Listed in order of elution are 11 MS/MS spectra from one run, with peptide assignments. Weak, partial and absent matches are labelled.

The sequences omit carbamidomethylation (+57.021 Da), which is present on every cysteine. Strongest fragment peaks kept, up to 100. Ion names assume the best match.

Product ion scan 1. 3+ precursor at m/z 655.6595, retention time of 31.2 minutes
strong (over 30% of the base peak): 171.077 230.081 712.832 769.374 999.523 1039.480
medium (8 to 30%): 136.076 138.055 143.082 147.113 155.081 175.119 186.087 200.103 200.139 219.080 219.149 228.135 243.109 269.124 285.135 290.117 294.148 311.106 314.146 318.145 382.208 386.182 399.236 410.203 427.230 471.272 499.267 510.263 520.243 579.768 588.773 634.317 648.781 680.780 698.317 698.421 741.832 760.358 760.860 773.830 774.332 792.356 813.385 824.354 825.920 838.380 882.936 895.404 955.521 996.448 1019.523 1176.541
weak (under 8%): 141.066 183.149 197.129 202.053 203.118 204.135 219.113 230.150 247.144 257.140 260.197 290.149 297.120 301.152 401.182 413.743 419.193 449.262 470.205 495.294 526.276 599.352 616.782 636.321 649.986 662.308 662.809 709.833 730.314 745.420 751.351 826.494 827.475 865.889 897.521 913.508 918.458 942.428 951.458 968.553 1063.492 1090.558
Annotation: 175.119 [y1 +R], 290.149 [y2 +D], 526.276 [y4 +HV], 813.385 [y7 +ASE], 942.428 [y8 +E], 1039.480 [y9 +P], 520.243 [y9^2], 1176.541 [y10 +H], 588.773 [y10^2], 662.308 [y11^2 +F], 712.832 [y12^2 +T], 769.374 [y13^2 +I], 825.920 [y14^2 +I], 882.936 [y15^2 +N], 918.458 [y16^2 +A], 200.103 [b3 +AGA], 314.146 [b4 +N], 427.230 [b5 +I], 579.768 [y10-H2O^2], 760.860 [y13-NH3^2], 297.120 [b4-NH3], 410.203 [b5-NH3], 399.236 [a5], 243.109 [int GAN], 386.182 [int TFH], 499.267 [int ITFH], 662.809 [y11^2 iso1]
Matches: {"AGANIITFHPEASEHVDR with an M+1 precursor": "almost certain, 99%"}
PTMs: none
Intensity explained: 37%
Bonds covered: 13 of 17
Protein: Ribulose-phosphate 3-epimerase (rpe, Q0K6I5)
Species: Cupriavidus necator

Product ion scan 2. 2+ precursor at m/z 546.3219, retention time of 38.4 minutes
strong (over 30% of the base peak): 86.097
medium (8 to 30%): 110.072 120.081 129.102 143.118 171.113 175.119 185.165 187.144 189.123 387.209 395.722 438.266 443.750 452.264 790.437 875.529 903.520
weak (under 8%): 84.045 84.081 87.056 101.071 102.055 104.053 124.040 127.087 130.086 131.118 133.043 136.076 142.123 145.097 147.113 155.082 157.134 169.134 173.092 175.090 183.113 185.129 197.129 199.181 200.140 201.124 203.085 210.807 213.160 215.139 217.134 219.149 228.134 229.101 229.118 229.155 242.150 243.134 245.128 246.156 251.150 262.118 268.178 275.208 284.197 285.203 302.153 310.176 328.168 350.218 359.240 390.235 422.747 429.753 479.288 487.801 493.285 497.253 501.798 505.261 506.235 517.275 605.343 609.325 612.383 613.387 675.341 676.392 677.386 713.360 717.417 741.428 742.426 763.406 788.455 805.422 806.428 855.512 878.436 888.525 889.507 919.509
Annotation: 189.123 [y2 +VA], 285.203 [b2 +KR], 676.392 [b5 +PFF], 790.437 [b6 +N], 395.722 [b6^2], 903.520 [b7 +I], 452.264 [b7^2], 501.798 [b8^2 +V], 171.113 [y2-H2O], 284.197 [y3-H2O], 268.178 [b2-NH3], 387.209 [b6-NH3^2], 443.750 [b7-NH3^2], 493.285 [b8-NH3^2], 875.529 [a7], 84.081 [Imm-K-NH3], 86.097 [Imm-L/I], 87.056 [Imm-N], 120.081 [Imm-F]
Matches: {"KRPFFNIVA": "highly likely, 95%"}
PTMs: none
Intensity explained: 44%
Bonds covered: 5 of 8
Protein: Small ribosomal subunit protein bS16 (rpsP, Q0KD81)
Species: Cupriavidus necator
Termini: one end was not made by the enzyme

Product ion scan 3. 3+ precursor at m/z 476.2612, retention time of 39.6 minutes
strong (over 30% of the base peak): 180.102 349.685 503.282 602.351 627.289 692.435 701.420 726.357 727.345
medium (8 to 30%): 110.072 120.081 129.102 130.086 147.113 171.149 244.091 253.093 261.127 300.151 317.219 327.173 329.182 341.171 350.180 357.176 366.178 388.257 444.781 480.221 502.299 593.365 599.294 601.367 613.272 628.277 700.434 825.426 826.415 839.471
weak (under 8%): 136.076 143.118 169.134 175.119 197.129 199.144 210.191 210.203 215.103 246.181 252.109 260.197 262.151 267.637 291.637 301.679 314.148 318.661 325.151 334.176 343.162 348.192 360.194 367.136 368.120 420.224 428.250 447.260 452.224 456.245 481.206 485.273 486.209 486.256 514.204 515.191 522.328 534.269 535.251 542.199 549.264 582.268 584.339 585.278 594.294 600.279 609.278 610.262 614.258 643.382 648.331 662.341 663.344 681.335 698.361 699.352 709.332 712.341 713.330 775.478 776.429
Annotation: 147.113 [y1 +K], 260.197 [y2 +L], 317.219 [y3 +G], 388.257 [y4 +A], 503.282 [y5 +N(+0.98)], 602.351 [y6 +V], 301.679 [y6^2], 701.420 [y7 +V], 366.178 [b3 +IDH], 480.221 [b4 +N], 627.289 [b5 +F], 314.148 [b5^2], 726.357 [b6 +V], 825.426 [b7 +V], 129.102 [y1-H2O], 130.086 [y1-NH3], 486.256 [y5-NH3], 609.278 [b5-H2O], 610.262 [b5-NH3], 709.332 [b6-NH3], 452.224 [a4], 599.294 [a5], 698.361 [a6], 171.149 [int VV-CO], 199.144 [int VV], 215.103 [int VN(+0.98)], 244.091 [int N(+0.98)AG], 252.109 [int HN], 253.093 [int DH], 343.162 [int VN(+0.98)AG], 357.176 [int N(+0.98)AGL], 367.136 [int DHN], 514.204 [int DHNF], 110.072 [Imm-H], 120.081 [Imm-F]
Matches: {"IDHNFVVVN(+0.98)AGLK": "almost certain, 99%"}
PTMs: deamidation on N9
Intensity explained: 53%
Bonds covered: 10 of 12
Protein: 30S ribosomal protein S1 (rpsA, Q0KDH6)
Species: Cupriavidus necator

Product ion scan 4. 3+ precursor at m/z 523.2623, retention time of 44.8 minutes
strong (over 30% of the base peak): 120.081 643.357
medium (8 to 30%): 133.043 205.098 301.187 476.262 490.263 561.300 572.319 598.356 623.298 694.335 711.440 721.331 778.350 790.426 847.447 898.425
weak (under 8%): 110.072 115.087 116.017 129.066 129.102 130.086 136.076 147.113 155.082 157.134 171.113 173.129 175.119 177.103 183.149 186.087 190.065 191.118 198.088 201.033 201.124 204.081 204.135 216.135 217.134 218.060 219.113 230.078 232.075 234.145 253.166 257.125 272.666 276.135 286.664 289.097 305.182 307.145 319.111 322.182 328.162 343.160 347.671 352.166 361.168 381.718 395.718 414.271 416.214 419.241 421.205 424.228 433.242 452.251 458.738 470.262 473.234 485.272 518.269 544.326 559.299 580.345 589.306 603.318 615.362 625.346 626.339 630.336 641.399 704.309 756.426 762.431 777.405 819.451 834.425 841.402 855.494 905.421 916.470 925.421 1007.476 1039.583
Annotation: 147.113 [y1 +K], 234.145 [y2 +S], 305.182 [y3 +A], 433.242 [y4 +Q], 490.263 [y5 +G], 561.300 [y6 +A], 721.331 [y7 +C], 361.168 [y7^2], 778.350 [y8 +G], 925.421 [y9 +F], 572.319 [b4], 286.664 [b4^2], 643.357 [b5 +A], 322.182 [b5^2], 790.426 [b6 +F], 395.718 [b6^2], 847.447 [b7 +G], 424.228 [b7^2], 1007.476 [b8 +C], 129.102 [y1-H2O], 130.086 [y1-NH3], 216.135 [y2-H2O], 416.214 [y4-NH3], 473.234 [y5-NH3], 704.309 [y7-NH3], 352.166 [y7-H2O^2], 625.346 [b5-H2O], 623.298 [b11-H2O^2], 544.326 [a4], 615.362 [a5], 762.431 [a6], 819.451 [a7], 129.066 [int AG], 177.103 [int FG-CO], 186.087 [int GQ], 190.065 [int GC-CO], 191.118 [int AF-CO], 204.081 [int CA-CO], 205.098 [int FG], 218.060 [int GC], 219.113 [int AF], 232.075 [int CA], 257.125 [int AGQ], 276.135 [int AFG], 289.097 [int GCA], 328.162 [int AGQA], 120.081 [Imm-F], 133.043 [Imm-C(cam)]
Matches: {"(+26.02)-LRFEAFGCAGQASK": "more likely than not, 75%"}

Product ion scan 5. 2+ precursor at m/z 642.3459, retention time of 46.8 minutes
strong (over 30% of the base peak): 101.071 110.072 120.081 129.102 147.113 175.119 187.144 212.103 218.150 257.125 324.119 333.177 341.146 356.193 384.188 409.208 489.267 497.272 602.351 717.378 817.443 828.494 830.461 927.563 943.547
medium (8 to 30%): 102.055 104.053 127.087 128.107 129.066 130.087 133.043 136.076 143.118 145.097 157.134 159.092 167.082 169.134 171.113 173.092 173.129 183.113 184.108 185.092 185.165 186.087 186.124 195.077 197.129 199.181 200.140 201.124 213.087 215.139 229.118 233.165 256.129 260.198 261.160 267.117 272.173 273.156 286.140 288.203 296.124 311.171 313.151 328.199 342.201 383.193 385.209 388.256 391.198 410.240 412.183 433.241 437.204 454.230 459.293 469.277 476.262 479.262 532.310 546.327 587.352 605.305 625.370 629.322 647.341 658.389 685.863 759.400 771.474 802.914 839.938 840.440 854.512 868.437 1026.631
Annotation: 147.113 [y1 +K], 218.150 [y2 +A], 333.177 [y3 +D], 489.267 [y5 +GV], 602.351 [y6 +L], 717.378 [y7 +D], 830.461 [y8 +I], 943.547 [y9 +I], 212.103 [b2 +(+26.02)-QG], 341.146 [b3 +E], 454.230 [b4 +I], 129.102 [y1-H2O], 130.087 [y1-NH3], 200.140 [y2-H2O], 201.124 [y2-NH3], 195.077 [b2-NH3], 324.119 [b3-NH3], 437.204 [b4-NH3], 127.087 [a1], 184.108 [a2], 313.151 [a3], 286.140 [int DLG], 342.201 [int IID], 385.209 [int DLGV], 101.071 [Imm-Q], 102.055 [Imm-E]
Matches: {"(+26.02)-QGEIIDLGVDAK": "more likely than not, 75%"}

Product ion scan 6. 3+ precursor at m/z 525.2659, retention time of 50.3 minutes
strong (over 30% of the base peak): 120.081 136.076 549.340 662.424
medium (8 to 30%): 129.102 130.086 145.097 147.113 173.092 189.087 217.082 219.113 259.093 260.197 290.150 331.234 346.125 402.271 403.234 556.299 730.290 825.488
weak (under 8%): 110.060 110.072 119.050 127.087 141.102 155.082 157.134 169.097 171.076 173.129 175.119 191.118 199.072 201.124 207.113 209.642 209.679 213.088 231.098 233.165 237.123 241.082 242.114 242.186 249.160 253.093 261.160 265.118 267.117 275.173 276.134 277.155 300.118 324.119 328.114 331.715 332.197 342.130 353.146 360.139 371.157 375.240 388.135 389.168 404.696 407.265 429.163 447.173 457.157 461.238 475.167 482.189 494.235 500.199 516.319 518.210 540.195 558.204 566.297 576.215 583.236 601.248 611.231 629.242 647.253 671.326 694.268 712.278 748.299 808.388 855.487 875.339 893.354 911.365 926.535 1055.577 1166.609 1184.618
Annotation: 147.113 [y1 +K], 260.197 [y2 +I], 331.234 [y3 +A], 402.271 [y4 +A], 549.340 [y5 +F], 275.173 [y5^2], 662.424 [y6 +L], 331.715 [y6^2], 825.488 [y7 +Y], 926.535 [y8 +T], 1055.577 [y9 +E], 1184.618 [y10 +E], 173.092 [b2 +AT], 389.168 [b4 +SE], 518.210 [b5 +E], 647.253 [b6 +E], 748.299 [b7 +T], 911.365 [b8 +Y], 129.102 [y1-H2O], 130.086 [y1-NH3], 242.186 [y2-H2O], 1166.609 [y10-H2O], 155.082 [b2-H2O], 242.114 [b3-H2O], 371.157 [b4-H2O], 500.199 [b5-H2O], 629.242 [b6-H2O], 730.290 [b7-H2O], 893.354 [b8-H2O], 145.097 [a2], 171.076 [int TS-H2O], 189.087 [int TS], 191.118 [int FA-CO], 199.072 [int SE-H2O], 213.088 [int ET-H2O], 217.082 [int SE], 219.113 [int FA], 231.098 [int ET], 233.165 [int LF-CO], 237.123 [int TY-CO], 241.082 [int EE-H2O], 249.160 [int YL-CO], 259.093 [int EE], 261.160 [int LF], 265.118 [int TY], 277.155 [int YL], 290.150 [int FAA], 328.114 [int SEE-H2O], 332.197 [int LFA], 342.130 [int EET-H2O], 346.125 [int SEE], 360.139 [int EET], 388.135 [int EEE], 403.234 [int LFAA], 447.173 [int TSEE], 475.167 [int SEEE], 120.081 [Imm-F], 136.076 [Imm-Y]
Matches: {"ATSEEETYLFAAIK with an M+1 precursor": "almost certain, 99%"}
PTMs: none
Intensity explained: 79%
Bonds covered: 11 of 13
Protein: Adenosylhomocysteinase (ahcY, Q0KF25)
Species: Cupriavidus necator

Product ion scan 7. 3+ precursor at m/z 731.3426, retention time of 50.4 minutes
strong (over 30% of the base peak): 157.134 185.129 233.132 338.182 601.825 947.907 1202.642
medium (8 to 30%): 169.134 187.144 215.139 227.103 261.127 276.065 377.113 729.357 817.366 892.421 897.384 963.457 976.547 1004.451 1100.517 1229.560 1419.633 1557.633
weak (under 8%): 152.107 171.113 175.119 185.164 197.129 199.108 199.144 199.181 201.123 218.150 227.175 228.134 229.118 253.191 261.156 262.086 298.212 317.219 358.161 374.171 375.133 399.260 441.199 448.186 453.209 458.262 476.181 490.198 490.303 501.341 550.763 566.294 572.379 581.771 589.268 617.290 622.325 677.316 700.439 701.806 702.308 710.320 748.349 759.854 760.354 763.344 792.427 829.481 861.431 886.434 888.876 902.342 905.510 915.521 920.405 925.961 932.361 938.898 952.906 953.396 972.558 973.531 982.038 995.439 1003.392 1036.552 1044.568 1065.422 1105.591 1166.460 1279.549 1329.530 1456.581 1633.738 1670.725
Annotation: 175.119 [y1 +R], 338.182 [y2 +Y], 453.209 [y3 +D], 566.294 [y4 +I], 729.357 [y5 +Y], 892.421 [y6 +Y], 1100.517 [y8 +HA], 550.763 [y8^2], 1419.633 [y10 +W(+3.99)E], 710.320 [y10^2], 759.854 [y11^2 +V], 1633.738 [y12 +D], 817.366 [y12^2], 897.384 [y13^2 +C], 947.907 [y14^2 +T], 1004.451 [y15^2 +L], 185.129 [b2 +AL], 298.212 [b3 +L], 399.260 [b4 +T], 963.457 [b8], 1229.560 [b10 +EH], 701.806 [y10-NH3^2], 888.876 [y13-NH3^2], 938.898 [y14-H2O^2], 995.439 [y15-H2O^2], 157.134 [a2], 187.144 [int LT-CO], 197.129 [int LT-H2O], 199.181 [int LL-CO], 201.123 [int ID-CO], 215.139 [int LT], 227.175 [int LL], 229.118 [int ID], 262.086 [int TC], 276.065 [int CD], 375.133 [int CDV], 377.113 [int TCD], 476.181 [int TCDV], 490.198 [int LTCD], 702.308 [y10-NH3^2 iso1], 760.354 [y11^2 iso1]
Matches: {"ALLTCDVW(+3.99)EHAYYIDYR": "highly likely, 90%"}
PTMs: oxidation to kynurenine on W8
Intensity explained: 61%
Bonds covered: 15 of 16
Protein: Superoxide dismutase (sodA, Q0KE13)
Species: Cupriavidus necator

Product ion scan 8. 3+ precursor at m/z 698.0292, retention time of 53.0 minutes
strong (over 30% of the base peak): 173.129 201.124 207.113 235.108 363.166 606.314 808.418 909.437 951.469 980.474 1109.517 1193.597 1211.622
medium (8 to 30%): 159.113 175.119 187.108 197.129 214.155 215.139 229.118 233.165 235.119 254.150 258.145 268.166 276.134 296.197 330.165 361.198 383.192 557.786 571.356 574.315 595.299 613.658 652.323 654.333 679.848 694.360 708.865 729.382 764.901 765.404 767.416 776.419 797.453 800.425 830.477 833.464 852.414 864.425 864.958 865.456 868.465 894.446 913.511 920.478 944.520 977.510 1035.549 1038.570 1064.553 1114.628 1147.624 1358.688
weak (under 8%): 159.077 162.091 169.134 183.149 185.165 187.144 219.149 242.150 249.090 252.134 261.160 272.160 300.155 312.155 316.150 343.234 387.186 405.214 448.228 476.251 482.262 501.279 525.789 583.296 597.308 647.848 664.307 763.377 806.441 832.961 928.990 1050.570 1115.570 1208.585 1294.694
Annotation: 175.119 [y1 +R], 664.307 [y5], 763.377 [y6 +V], 864.425 [y7 +T], 1211.622 [y10 +PHL], 606.314 [y10^2], 1358.688 [y11 +F], 679.848 [y11^2], 729.382 [y12^2 +V], 764.901 [y13^2 +A], 808.418 [y14^2 +S], 864.958 [y15^2 +I], 928.990 [y16^2 +Q], 235.108 [b2 +SF], 363.166 [b3 +Q], 476.251 [b4 +I], 977.510 [b9], 557.786 [b10^2 +H], 800.425 [y7-CH4SO], 913.511 [y8-CH4SO], 1050.570 [y9-CH4SO], 1147.624 [y10-CH4SO], 574.315 [y10-CH4SO^2], 597.308 [y10-H2O^2], 1294.694 [y11-CH4SO], 647.848 [y11-CH4SO^2], 776.419 [y14-CH4SO^2], 832.961 [y15-CH4SO^2], 920.478 [y16-NH3^2], 207.113 [a2], 254.150 [int ISA-H2O], 258.145 [int SAV], 272.160 [int ISA], 405.214 [int SAVF], 765.404 [y13^2 iso1], 833.464 [y15-CH4SO^2 iso1], 865.456 [y15^2 iso1]
Matches: {"SFQISAVFPHLTVM(+15.99)ENVR with an M+1 precursor": "almost certain, 99%"}
PTMs: oxidation on M14
Intensity explained: 46%
Bonds covered: 13 of 17

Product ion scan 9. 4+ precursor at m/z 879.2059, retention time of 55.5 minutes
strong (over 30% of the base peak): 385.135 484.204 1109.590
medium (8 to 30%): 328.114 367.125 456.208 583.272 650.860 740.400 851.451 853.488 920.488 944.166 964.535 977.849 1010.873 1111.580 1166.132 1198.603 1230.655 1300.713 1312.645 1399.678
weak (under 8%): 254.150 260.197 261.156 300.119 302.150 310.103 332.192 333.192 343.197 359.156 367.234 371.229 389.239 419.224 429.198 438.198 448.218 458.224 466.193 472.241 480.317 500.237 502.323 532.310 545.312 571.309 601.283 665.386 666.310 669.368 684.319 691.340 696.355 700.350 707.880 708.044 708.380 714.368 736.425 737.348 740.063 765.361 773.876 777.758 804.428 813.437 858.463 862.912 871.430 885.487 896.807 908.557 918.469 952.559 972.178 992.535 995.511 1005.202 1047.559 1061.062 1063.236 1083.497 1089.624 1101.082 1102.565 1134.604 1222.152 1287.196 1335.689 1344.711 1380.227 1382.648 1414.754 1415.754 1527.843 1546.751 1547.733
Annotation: 261.156 [y3 +GGK], 332.192 [y4 +A], 419.224 [y5 +S], 532.310 [y6 +L], 669.368 [y7 +H], 740.400 [y8 +A], 853.488 [y9 +I], 952.559 [y10 +V], 1089.624 [y11 +H], 545.312 [y11^2], 1300.713 [y13 +PN], 650.860 [y13^2], 1414.754 [y14 +N], 707.880 [y14^2], 1527.843 [y15 +I], 885.487 [y17^2 +EI], 992.535 [y19^2 +DV], 1061.062 [y20^2 +H], 1109.590 [y21^2 +P], 740.063 [y21^3], 1166.132 [y22^2 +L], 777.758 [y22^3], 1230.655 [y23^2 +E], 1287.196 [y24^2 +I], 858.463 [y24^3], 1344.711 [y25^2 +D], 896.807 [y25^3], 1380.227 [y26^2 +A], 920.488 [y26^3], 1415.754 [y27^2 +A], 944.166 [y27^3], 977.849 [y28^3 +T], 1010.873 [y29^3 +V], 328.114 [b3 +(+26.02)-DGE], 385.135 [b4 +G], 484.204 [b5 +V], 583.272 [b6 +V], 684.319 [b7 +T], 1101.082 [y21-NH3^2], 310.103 [b3-H2O], 367.125 [b4-H2O], 466.193 [b5-H2O], 666.310 [b7-H2O], 737.348 [b8-H2O], 300.119 [a3], 456.208 [a5], 343.197 [int VTAA], 359.156 [int TAAD], 371.229 [int VVTA], 429.198 [int ADIE], 691.340 [int PHDVEI], 708.380 [y14^2 iso1]
Matches: {"(+26.02)-DGEGVVTAADIELPHDVEIINPNHVIAHLSAGGK": "highly likely, 85%"}
PTMs: an acetaldehyde adduct on the N-terminus
Intensity explained: 71%
Bonds covered: 26 of 33
Protein: DNA-directed RNA polymerase subunit alpha (rpoA, Q0K645)
Species: Cupriavidus necator

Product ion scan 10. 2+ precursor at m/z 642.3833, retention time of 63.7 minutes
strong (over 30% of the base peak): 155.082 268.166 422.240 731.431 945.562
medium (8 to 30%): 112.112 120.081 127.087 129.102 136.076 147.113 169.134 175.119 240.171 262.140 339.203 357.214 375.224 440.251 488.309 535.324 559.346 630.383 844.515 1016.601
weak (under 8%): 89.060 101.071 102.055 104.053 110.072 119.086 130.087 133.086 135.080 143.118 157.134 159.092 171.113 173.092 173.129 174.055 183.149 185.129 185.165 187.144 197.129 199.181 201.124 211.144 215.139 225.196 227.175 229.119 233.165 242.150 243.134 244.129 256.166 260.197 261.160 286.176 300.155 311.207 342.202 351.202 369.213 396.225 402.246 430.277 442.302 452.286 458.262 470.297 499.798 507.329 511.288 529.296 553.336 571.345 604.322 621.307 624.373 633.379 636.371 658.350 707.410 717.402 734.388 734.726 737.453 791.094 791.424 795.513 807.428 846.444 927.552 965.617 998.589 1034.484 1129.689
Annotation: 147.113 [y1 +K], 262.140 [y2 +D], 375.224 [y3 +L], 488.309 [y4 +L], 559.346 [y5 +A], 630.383 [y6 +A], 731.431 [y7 +T], 844.515 [y8 +L], 945.562 [y9 +T], 1016.601 [y10 +A], 1129.689 [y11 +L], 155.082 [b2 +(+26.02)-AG], 268.166 [b3 +L], 339.203 [b4 +A], 440.251 [b5 +T], 553.336 [b6 +L], 129.102 [y1-H2O], 130.087 [y1-NH3], 244.129 [y2-H2O], 357.214 [y3-H2O], 470.297 [y4-H2O], 927.552 [y9-H2O], 998.589 [y10-H2O], 499.798 [y10-H2O^2], 422.240 [b5-H2O], 535.324 [b6-H2O], 636.371 [b7-H2O], 707.410 [b8-H2O], 127.087 [a2], 240.171 [a3], 311.207 [a4], 633.379 [p-H2O^2], 143.118 [int GL-CO], 157.134 [int LA-CO], 171.113 [int GL], 173.092 [int AT], 185.129 [int LA], 187.144 [int TL-CO], 197.129 [int TL-H2O], 199.181 [int LL-CO], 201.124 [int LD-CO], 215.139 [int TL], 227.175 [int LL], 229.119 [int LD], 242.150 [int GLA], 256.166 [int AAL], 286.176 [int LAT], 342.202 [int LLD]
Matches: {"(+26.02)-AGLATLTAALLDK": "highly likely, 90%"}
PTMs: an acetaldehyde adduct on the N-terminus
Intensity explained: 76%
Bonds covered: 11 of 12
Protein: Insulinase family protein (H16_A0365, Q0KEQ5)
Species: Cupriavidus necator

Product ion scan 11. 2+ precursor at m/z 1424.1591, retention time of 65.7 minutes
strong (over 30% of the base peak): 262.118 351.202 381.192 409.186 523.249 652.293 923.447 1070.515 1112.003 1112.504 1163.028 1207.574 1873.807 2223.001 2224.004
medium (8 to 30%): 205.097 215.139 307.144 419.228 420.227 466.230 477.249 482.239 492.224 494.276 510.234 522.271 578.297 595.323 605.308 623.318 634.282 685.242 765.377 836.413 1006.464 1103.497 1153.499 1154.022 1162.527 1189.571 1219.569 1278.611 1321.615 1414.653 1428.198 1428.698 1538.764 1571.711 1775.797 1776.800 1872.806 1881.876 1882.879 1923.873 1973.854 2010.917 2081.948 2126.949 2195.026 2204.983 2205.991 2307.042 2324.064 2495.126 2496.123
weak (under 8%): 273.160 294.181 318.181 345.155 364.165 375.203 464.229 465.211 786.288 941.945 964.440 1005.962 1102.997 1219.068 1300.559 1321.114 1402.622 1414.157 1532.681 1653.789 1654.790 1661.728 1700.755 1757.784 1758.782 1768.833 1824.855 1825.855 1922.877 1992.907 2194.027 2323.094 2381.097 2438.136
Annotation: 294.181 [y2 +FK], 351.202 [y3 +G], 466.230 [y4 +N(+0.98)], 523.249 [y5 +G], 652.293 [y6 +E], 765.377 [y7 +I], 836.413 [y8 +A], 923.447 [y9 +S], 1070.515 [y10 +F], 1207.574 [y11 +H], 1278.611 [y12 +A], 1538.764 [y14 +LF], 1653.789 [y15 +D], 1824.855 [y17 +GN], 1881.876 [y18 +G], 2010.917 [y19 +E], 1005.962 [y19^2], 2223.001 [y21 +PD], 1112.003 [y21^2], 2324.064 [y22 +T], 1162.527 [y22^2], 1219.068 [y23^2 +I], 1321.114 [y25^2 +GF], 205.097 [b2 +GF], 262.118 [b3 +G], 409.186 [b4 +F], 522.271 [b5 +I], 623.318 [b6 +T], 964.440 [b9 +PDE], 1775.797 [b17], 1922.877 [b18 +F], 2194.027 [b21 +SAI], 2495.126 [b24 +EGN(+0.98)], 634.282 [y6-H2O], 1189.571 [y11-H2O], 2204.983 [y21-H2O], 1102.997 [y21-H2O^2], 1103.497 [y21-NH3^2], 1154.022 [y22-NH3^2], 605.308 [b6-H2O], 1402.622 [b14-H2O], 1757.784 [b17-H2O], 1758.782 [b17-NH3], 381.192 [a4], 494.276 [a5], 595.323 [a6], 1414.157 [p-H2O^2], 1414.653 [p-NH3^2], 215.139 [int IT], 318.181 [int GFI], 419.228 [int GFIT], 1006.464 [y19^2 iso1], 1112.504 [y21^2 iso1], 1163.028 [y22^2 iso1], 1219.569 [y23^2 iso1], 1321.615 [y25^2 iso1], 1654.790 [y15 iso1], 1776.800 [b17 iso1], 1825.855 [y17 iso1], 1882.879 [y18 iso1], 1923.873 [b18 iso1], 2195.026 [b21 iso1], 2205.991 [y21-H2O iso1], 2224.004 [y21 iso1], 2496.123 [b24 iso1]
Matches: {"GFGFITPDEGGNDLFAHFSAIEGN(+0.98)GFK with an M+2 precursor": "highly likely, 90%"}
PTMs: deamidation on N24
Intensity explained: 80%
Bonds covered: 21 of 26
Protein: Cold shock-like protein CspA (H16_B2205, Q0JZ37)
Species: Cupriavidus necator

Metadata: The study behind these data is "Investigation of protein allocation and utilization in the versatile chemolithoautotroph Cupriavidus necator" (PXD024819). Sampled organism(s): Cupriavidus necator H16. Conditions of this sample: strain: H16 (DSM 428); genome: GCA_000009285.2; material: whole cells; setting: chemostat steady state; medium: minimal medium, ammonium limitation (fructose carbon source); dilution rate: 0.25 per hour. Proteins were cut into peptides with trypsin. Mass spectrometer Q Exactive HF, fragmentation HCD.